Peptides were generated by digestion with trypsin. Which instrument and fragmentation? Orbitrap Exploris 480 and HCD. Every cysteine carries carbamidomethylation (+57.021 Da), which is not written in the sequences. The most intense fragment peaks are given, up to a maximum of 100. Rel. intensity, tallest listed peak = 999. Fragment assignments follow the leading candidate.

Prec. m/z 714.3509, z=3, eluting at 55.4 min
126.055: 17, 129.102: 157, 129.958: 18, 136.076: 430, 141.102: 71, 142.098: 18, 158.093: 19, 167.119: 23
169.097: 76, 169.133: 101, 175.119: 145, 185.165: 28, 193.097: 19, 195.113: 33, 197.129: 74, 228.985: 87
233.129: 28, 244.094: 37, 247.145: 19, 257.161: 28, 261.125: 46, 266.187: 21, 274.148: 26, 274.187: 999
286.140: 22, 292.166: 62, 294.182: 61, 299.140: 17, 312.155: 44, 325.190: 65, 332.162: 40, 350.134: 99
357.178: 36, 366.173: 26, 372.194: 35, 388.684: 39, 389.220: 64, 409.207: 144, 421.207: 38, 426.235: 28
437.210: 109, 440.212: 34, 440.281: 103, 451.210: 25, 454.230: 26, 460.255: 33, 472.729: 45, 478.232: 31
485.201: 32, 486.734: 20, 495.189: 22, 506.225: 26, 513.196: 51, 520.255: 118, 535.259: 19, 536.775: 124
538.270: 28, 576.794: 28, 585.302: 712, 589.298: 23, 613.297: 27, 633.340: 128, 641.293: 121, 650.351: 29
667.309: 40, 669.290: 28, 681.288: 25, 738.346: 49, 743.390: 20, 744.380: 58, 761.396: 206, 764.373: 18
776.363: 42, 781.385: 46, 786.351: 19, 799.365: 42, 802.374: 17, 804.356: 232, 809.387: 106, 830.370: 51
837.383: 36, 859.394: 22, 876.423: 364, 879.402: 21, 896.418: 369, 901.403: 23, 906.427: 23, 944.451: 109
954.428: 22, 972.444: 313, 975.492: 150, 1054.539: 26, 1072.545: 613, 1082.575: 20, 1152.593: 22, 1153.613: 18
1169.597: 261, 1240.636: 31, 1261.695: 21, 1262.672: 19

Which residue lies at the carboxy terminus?
The residue is arginine (R).

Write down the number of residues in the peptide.
18 amino acid residues.

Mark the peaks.
- y1+, 175.12
- y2+, 274.19
- y3++, 195.11
- y4+, 520.26
- y5+, 633.34
- y6+, 761.40
- y7+, 876.42
- y8+, 975.49
- y9+, 1072.55
- y9++, 536.78
- y10+, 1169.60
- y10++, 585.30
- y11+, 1240.64
- b2+, 292.17
- b3+, 421.21
- b4+, 478.23
- b5+, 641.29
- b6+, 804.36
- b7+, 901.40
- b7++, 451.21
- b8+, 972.44
- b9++, 535.26
- y1-NH3+, 158.09
- y2-NH3+, 257.16
- y6-H2O+, 743.39
- y7-NH3+, 859.39
- y9-H2O+, 1054.54
- y10-NH3++, 576.79
- b6-H2O+, 786.35
- b8-H2O+, 954.43
- a5+, 613.30
- a6+, 776.36
- a8+, 944.45
- int. PA-CO, 141.10
- int. PA, 169.10
- int. PV-CO, 169.13
- int. PV, 197.13
- int. YP-CO, 233.13
- int. DQ, 244.09
- int. YP, 261.13
- int. PPV, 294.18
- int. PVD, 312.16
- int. YPA, 332.16
- int. EGY, 350.13
- int. DQL, 357.18
- int. PPVD, 409.21
- int. PVDQ, 440.21
- int. EGYY, 513.20
- int. PPVDQL, 650.35
- immonium Y, 136.08

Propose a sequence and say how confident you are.
* YKEGYYPAPPVDQLMDVR [99%]

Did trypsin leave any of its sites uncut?
1, after K2.